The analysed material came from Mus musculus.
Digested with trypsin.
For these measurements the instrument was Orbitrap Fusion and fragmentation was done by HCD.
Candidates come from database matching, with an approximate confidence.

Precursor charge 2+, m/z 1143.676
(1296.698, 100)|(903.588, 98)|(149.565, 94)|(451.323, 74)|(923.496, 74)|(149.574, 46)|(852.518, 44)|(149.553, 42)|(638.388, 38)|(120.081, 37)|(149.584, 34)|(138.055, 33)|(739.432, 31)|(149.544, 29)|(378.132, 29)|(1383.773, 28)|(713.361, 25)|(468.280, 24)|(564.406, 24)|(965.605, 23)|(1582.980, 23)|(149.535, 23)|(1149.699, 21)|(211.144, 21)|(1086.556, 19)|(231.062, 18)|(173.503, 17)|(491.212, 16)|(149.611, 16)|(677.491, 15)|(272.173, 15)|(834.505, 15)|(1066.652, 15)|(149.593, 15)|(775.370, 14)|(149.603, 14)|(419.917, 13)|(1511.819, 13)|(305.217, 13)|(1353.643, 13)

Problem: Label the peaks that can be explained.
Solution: [(305.217, "whole tag"), (451.323, "y1"), (468.280, "b1"), (564.406, "y2"), (638.388, "b3"), (677.491, "y3"), (739.432, "b4"), (834.505, "b5-H2O"), (852.518, "b5"), (903.588, "y5"), (965.605, "b6"), (1066.652, "b7"), (1149.699, "b8-H2O"), (1383.773, "b10")]

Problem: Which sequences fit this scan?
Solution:
#1 [+304.2071]-YGLTLLTTTDPELIK[+304.2071] | 99%

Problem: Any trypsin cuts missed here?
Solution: No.

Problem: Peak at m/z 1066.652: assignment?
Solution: The signal at m/z 1066.652 is annotated b7: the first 7 residues (YGLTLLT), charge 1+.